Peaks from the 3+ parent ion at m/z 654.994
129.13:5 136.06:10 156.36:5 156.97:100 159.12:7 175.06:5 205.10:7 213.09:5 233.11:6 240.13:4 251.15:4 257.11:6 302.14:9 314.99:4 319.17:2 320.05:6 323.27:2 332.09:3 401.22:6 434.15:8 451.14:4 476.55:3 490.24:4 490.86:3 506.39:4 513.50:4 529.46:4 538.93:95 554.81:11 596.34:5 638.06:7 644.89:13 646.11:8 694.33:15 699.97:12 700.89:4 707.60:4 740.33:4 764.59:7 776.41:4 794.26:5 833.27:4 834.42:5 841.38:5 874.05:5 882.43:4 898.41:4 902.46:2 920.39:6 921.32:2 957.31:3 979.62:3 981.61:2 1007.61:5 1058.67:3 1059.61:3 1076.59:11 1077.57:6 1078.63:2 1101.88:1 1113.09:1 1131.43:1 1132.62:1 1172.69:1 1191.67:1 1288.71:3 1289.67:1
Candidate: TMSVQQPDPPAANPKPER
Posterior probability: 0.99
Alternatives: -
Chemical formula: C83H135N25O28S | Calculated mass: 1961.9629 Da | Intensity explained: 58% | From protein: Membrane-associated phosphatidylinositol transfer protein 3 (Pitpnm3, Q3UHE1) | Organism: Mus musculus | Order not fixed by the main ion series: T1-M2, V4-Q6, N13-E17
Ions assigned: 156.97 y(1)-H2O | 538.93 y(10)^2 | 644.89 y(12)^2 | 699.97 y(13)-H2O^2 | 1076.59 y(10) | 302.14 b(3)-H2O | 205.10 a(2) | 233.11 b(2) | 320.05 b(3) | 1077.57 y(10) iso1 | 175.06 y(1) | 596.34 y(11)^2 | 490.24 y(9)^2 | 740.33 y(6) | 882.43 y(8) | 979.62 y(9) | 1288.71 y(12) | 1289.67 y(12) iso1 | 1191.67 y(11)

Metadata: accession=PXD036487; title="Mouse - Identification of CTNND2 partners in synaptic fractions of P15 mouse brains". Taxon: Mus musculus. Experimental condition: strain: Swiss; material: brain synaptic membrane fraction; time: postnatal day 15. For digestion, trypsin was used. These are HCD spectra acquired on Orbitrap Fusion. MS2 resolution: low (0.5 m/z tolerance).